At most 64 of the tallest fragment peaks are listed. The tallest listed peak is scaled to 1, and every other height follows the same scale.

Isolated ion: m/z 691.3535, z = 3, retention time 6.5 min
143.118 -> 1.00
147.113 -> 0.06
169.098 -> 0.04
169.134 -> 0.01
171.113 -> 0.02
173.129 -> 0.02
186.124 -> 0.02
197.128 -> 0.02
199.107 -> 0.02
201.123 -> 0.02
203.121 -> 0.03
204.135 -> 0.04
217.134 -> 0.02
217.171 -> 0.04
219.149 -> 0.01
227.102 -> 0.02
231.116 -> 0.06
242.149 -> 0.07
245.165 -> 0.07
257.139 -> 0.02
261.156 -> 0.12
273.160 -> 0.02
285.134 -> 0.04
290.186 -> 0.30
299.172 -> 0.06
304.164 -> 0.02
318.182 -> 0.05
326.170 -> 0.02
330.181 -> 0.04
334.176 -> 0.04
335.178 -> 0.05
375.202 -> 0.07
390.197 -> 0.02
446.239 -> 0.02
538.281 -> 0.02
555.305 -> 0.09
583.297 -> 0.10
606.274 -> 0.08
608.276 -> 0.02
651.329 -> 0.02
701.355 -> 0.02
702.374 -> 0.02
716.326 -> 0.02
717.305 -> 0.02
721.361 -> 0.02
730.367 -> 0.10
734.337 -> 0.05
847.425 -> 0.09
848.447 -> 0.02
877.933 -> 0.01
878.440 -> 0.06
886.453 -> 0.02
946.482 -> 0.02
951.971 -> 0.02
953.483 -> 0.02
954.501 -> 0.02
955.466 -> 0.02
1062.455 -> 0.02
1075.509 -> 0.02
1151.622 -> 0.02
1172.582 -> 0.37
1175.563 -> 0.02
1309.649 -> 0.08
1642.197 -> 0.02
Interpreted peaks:
147.113 y1 +K
204.135 y2 +G
261.156 y3 +G
390.197 y4 +E
606.274 y6 +SE
734.337 y7 +Q
847.425 y8 +I
946.482 y9 +V
1075.509 y10 +E
1172.582 y11 +P
1309.649 y12 +H
877.933 y16^2
171.113 b1 +[Carbamidomethyl]-I
318.182 b2 +F
375.202 b3 +G
186.124 y2-H2O
716.326 y7-H2O
717.305 y7-NH3
143.118 a1
290.186 a2
199.107 int PE-CO
227.102 int PE
242.149 int LQ
257.139 int FH-CO
285.134 int FH
299.172 int GLQ
326.170 int PEV
446.239 int FGLQ
Best candidate: [Carbamidomethyl]-IFGLQFHPEVIQSEEGGK, probability 90%
Modifications: carbamidomethylation on the N-terminus | Chemical formula: C94H142N24O29 | Error: +0.6 ppm | Protein match: GMP synthase [glutamine-hydrolyzing] (guaA, Q9ZKG4) | Protein positions: 157-174 | Protein's organism: Helicobacter pylori | Order not shown by the fragments: L4-F6, S13-E14

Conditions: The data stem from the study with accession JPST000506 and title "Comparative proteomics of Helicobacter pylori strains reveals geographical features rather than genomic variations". Recorded for this sample: organism: Helicobacter pylori. Proteolysis: trypsin.